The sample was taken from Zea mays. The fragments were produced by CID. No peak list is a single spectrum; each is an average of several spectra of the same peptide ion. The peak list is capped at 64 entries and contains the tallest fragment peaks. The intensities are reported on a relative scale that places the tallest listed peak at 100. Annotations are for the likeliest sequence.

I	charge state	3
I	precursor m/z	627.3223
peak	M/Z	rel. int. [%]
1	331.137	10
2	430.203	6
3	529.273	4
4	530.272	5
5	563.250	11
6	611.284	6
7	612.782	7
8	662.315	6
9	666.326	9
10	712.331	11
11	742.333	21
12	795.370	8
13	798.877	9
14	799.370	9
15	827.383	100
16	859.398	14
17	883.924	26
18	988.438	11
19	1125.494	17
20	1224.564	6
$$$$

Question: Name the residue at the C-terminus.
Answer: Arginine, symbol R.

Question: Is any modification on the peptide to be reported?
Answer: Yes, specifically carbamidomethylation on C5.

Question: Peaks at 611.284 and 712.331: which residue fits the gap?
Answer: The gap is 101.047, which matches threonine (T), residue mass 101.048.

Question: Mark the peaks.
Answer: y4 611.284; y5 712.331; y6 859.398; y6++ 430.203; y7 988.438; y8 1125.494; y8++ 563.250; y9 1224.564; y9++ 612.782; y10++ 662.315; y11++ 742.333; y12++ 798.877; y13++ 827.383; y14++ 883.924; internal GLC[+57.0215] 331.137; y12++ M+1 799.370

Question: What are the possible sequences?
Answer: LLGLC[+57.0215]VVHEFTYSWR (confidence 99%)

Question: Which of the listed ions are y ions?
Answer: y4, y5, y6, y7, y8, y9, y10, y11, y12, y13 and y14.

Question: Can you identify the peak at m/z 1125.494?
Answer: The ion y8 accounts for m/z 1125.494: the last 8 residues (HEFTYSWR), charge 1+.